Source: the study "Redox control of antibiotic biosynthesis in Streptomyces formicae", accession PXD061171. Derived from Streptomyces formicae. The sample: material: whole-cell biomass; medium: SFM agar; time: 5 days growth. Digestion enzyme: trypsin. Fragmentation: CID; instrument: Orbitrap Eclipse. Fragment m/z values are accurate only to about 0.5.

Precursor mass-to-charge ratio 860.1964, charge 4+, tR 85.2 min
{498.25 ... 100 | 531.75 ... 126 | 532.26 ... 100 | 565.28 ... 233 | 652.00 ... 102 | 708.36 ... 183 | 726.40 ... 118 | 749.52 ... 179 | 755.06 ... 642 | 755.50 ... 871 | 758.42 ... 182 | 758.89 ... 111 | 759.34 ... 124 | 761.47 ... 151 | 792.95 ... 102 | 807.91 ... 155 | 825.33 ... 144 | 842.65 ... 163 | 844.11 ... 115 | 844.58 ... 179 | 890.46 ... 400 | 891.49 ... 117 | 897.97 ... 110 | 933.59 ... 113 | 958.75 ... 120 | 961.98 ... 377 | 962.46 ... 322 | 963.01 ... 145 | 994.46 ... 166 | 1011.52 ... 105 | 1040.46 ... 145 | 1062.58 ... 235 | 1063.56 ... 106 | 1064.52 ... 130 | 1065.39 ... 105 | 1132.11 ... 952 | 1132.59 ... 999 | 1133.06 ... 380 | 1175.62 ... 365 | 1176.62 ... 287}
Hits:
#1 AHGVTVPVWDLPSGVGADDIEK[TMTpro]PAAEFAER	90%
Modified residues: a TMTpro tag on K22
Elemental formula: C148[13C]7H238N38[15N]2O48
Calculated monoisotopic mass: 3436.7588 Da
Error: -0.7 ppm
Cleavages seen: 10 of 29
Order not fixed by the main ion series: A1-V6, P7-V8, W9-D10, P12-G14, D18-I20, E21-K22, P23-R30
Fragment matches:
* 531.75 = b(10)++
* 565.28 = b(6)+
* 726.40 = y(10)++
* 755.50 = y(19)+++
* 758.42 = b(15)++
* 761.47 = b(8)+
* 792.95 = y(20)+++
* 890.46 = y(8)+
* 891.49 = y(8)+ M+1
* 897.97 = y(13)++
* 933.59 = y(14)++
* 958.75 = y(24)+++
* 961.98 = y(15)++
* 1011.52 = y(16)++
* 1062.58 = b(10)+
* 1063.56 = b(10)+ M+1
* 1132.11 = y(19)++
* 1175.62 = b(11)+
* 1176.62 = b(11)+ M+1